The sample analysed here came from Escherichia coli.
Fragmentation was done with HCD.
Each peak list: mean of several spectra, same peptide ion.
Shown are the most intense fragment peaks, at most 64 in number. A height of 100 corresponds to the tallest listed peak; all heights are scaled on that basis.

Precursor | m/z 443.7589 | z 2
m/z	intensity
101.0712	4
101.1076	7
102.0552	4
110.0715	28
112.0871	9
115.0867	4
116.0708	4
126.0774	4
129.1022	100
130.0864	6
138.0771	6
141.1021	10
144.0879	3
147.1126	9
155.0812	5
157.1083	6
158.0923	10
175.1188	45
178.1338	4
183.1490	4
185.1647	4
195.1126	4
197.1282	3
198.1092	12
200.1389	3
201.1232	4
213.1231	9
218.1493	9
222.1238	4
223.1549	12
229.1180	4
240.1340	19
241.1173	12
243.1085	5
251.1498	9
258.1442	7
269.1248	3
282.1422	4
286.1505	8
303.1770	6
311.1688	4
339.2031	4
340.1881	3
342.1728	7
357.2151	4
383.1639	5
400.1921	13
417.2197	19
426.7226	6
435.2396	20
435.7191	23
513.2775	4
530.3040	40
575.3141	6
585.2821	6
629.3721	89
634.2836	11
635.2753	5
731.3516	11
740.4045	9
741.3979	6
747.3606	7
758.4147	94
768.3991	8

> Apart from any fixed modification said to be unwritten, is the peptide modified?
The answer is no.

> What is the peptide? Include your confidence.
KEVINQR (very high, 99%)

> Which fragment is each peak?
175.1188: y1, 303.1770: y2, 417.2197: y3, 530.3040: y4, 629.3721: y5, 758.4147: y6, 258.1442: b2, 357.2151: b3, 157.1083: y1-H2O, 158.0923: y1-NH3, 286.1505: y2-NH3, 400.1921: y3-NH3, 513.2775: y4-NH3, 740.4045: y6-H2O, 240.1340: b2-H2O, 241.1173: b2-NH3, 339.2031: b3-H2O, 340.1881: b3-NH3, 101.1076: a1, 201.1232: internal EV-CO, 229.1180: internal EV, 243.1085: internal NQ, 101.0712: imm Q, 102.0552: imm E, 112.0871: imm R-NH3, 741.3979: y6-H2O isotope

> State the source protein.
Maltose/maltodextrin import ATP-binding protein MalK (malK, P68187), residues 107 to 113.

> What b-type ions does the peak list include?
b2 and b3.

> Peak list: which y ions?
y1, y2, y3, y4, y5 and y6.

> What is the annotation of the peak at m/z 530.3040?
m/z 530.3040 corresponds to y4, i.e. the last 4 residues (INQR), charge 1+.